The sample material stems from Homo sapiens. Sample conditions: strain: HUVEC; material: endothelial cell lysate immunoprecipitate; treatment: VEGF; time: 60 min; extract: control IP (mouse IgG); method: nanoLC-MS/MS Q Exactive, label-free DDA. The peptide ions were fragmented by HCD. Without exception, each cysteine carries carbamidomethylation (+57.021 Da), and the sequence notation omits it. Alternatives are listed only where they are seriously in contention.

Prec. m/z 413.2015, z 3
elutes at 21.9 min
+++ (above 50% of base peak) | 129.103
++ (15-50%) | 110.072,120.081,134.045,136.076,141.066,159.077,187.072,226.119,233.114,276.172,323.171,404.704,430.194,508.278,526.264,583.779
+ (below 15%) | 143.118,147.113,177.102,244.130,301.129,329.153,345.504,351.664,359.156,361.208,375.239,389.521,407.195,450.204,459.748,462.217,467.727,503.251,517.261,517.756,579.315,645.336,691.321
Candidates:
1. ADKDYHFKVD, 0.99
PTMs: none
Precursor error: +4.2 ppm
Matched intensity: 64%
Backbone bonds with an ion: 9 of 9
Measured neutral mass: 1236.583 Da
Order not shown by the fragments: none
Assignments: 508.278 y4+; 134.045 y1+; 404.704 y6++; 430.194 b4+; 120.081 Imm-F; 526.264 y8++; 110.072 Imm-H; 323.171 y5++; 583.779 y9++; 276.172 int(FK); 136.076 Imm-Y; 159.077 a2+; 187.072 b2+; 233.114 y2+; 301.129 int(YH); 517.261 y8-H2O++; 361.208 y3+; 517.756 y8-NH3++; 244.130 int(DK); 389.521 y9+++; 462.217 y7++; 359.156 int(DKD); 645.336 y5+; 407.195 precursor-H2O+++; 375.239 int(FKV)